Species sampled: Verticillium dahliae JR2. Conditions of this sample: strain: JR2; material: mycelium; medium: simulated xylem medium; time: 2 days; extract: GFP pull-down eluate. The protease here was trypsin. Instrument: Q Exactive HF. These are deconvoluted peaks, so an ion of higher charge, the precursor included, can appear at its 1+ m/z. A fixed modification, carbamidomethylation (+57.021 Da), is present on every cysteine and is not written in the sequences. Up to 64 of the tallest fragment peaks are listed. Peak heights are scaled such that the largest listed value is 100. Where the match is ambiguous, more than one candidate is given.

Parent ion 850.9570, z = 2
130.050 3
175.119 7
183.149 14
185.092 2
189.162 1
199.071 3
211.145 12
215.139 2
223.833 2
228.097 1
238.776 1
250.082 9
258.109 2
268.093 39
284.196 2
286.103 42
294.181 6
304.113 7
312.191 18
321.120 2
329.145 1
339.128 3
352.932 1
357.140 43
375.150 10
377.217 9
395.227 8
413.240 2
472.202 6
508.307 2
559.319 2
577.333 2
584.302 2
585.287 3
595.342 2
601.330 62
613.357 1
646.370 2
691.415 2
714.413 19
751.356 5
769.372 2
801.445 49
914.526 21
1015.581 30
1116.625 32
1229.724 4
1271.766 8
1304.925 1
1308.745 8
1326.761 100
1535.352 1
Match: (+42.01)-SSSAPLTTLSLPSLER (high, 99%)
Elemental formula: C73H125N19O27
Calculated monoisotopic mass: 1699.8992 Da
Precursor mass error: +0.1 ppm
Share of listed intensity explained: 82%
Bonds covered: 11 of 15
From protein: Phosphoribosylaminoimidazole-succinocarboxamide synthase (BJF96_g3707, A0A2J8C7T3)
Residues: 2-17
Species: Verticillium dahliae
Measured neutral mass: 1699.899 Da
Stretches of unproven order: P12-E15
Annotation: 1326.761 (y12), 601.330 (y5), 801.445 (y7), 357.140 (b4-H2O), 286.103 (b3-H2O), 1116.625 (y10), 1015.581 (y9), 914.526 (y8), 714.413 (y6), 312.191 (internal PLT), 183.149 (internal PL-CO), 211.145 (internal PL), 375.150 (b4), 1308.745 (y12-H2O), 304.113 (b3), 175.119 (y1), 294.181 (internal PLT-H2O), 472.202 (b5), 199.071 (b2-H2O), 585.287 (b6), 130.050 (b1), 413.240 (internal PLTT), 769.372 (b8-H2O), 584.302 (y5-NH3), 215.139 (internal LT), 185.092 (internal PS), 613.357 (internal PLTTLS)